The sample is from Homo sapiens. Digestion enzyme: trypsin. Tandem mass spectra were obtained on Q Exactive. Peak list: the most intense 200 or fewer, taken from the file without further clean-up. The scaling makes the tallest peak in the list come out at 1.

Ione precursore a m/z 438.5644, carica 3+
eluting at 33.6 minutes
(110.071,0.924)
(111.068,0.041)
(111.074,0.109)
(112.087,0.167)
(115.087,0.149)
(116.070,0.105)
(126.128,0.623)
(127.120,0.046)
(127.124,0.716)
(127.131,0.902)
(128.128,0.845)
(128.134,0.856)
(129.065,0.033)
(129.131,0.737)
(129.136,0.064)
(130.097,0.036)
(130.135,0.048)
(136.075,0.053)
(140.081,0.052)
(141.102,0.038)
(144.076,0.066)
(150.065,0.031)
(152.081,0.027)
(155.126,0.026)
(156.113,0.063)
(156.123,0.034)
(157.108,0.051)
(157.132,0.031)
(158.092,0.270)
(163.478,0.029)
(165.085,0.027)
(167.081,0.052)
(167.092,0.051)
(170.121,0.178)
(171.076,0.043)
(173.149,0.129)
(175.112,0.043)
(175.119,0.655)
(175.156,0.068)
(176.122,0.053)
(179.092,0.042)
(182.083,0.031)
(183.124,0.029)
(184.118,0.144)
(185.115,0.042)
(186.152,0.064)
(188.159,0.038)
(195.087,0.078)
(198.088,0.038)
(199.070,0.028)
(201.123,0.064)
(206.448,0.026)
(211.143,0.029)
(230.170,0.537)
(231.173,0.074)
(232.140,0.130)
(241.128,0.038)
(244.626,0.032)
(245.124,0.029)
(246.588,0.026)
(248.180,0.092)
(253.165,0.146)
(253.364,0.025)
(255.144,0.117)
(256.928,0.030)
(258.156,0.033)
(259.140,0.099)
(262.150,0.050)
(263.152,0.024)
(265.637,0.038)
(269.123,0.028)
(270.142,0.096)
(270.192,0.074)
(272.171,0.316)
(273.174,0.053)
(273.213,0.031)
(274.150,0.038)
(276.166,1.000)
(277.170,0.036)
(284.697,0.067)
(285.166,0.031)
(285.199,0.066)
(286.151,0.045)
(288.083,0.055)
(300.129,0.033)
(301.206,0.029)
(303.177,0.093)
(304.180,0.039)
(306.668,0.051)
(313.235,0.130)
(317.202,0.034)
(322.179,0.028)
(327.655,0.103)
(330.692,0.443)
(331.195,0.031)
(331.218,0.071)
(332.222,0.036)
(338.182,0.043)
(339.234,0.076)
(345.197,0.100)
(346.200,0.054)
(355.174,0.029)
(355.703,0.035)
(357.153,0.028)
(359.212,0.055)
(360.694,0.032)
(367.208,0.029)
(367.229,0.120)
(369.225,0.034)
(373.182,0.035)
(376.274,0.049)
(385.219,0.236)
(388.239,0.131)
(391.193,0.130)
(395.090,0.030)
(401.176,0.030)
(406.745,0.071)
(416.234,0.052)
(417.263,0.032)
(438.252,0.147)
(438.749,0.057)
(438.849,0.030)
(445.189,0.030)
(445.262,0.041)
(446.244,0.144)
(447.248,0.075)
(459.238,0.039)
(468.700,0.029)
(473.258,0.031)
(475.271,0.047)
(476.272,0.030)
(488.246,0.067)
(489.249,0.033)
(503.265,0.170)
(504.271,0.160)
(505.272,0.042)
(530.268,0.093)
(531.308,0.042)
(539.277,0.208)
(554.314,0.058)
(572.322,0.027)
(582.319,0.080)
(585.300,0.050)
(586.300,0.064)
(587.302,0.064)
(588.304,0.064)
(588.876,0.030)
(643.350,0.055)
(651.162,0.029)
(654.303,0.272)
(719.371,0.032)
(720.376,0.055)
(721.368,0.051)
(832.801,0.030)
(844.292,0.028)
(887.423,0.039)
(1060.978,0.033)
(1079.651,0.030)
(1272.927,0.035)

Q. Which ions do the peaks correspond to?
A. y1 +R 175.119, y2 +T 276.166, y3 +N[Deamidated] 391.193, y4++ +R 274.150, y5++ +L 330.692, b1 +[TMT6plex]-H 367.229, b1++ 184.118, b3 +GD 539.277, b3++ 270.142, b4 +D 654.303, b4++ 327.655, y1-H2O 157.108, y1-NH3 158.092, y2-H2O 258.156, y2-NH3 259.140, y3-H2O 373.182, y4-NH3 530.268, y4-NH3++ 265.637, y5-NH3 643.350, y5-NH3++ 322.179, a1 339.234, int(LR) 270.192, int(GDD) 288.083, int(DLR) 385.219, immonium H 110.071, immonium R-NH3 112.087, tag ion 230.170, reporter 126.128, reporter 127.120, reporter 127.124, reporter 127.131, reporter 128.128, reporter 128.134, reporter 129.131, reporter 129.136, reporter 130.135, immonium H M+1 111.074, y1 M+1 176.122, tag ion M+1 231.173, y2 M+1 277.170, y5++ M+1 331.195

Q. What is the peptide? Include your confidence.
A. [TMT6plex]-HGDDLRN[Deamidated]TR [confident]

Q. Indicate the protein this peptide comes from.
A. Keratin, type II cytoskeletal 7 (KRT7, P08729), residues 297 to 305.

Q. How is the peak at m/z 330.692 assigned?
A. mz=330.692; ion=y5++; description=the last 5 residues (LRNTR), charge 2+

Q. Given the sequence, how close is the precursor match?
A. The expected m/z is 438.5635, making the error +2.1 ppm.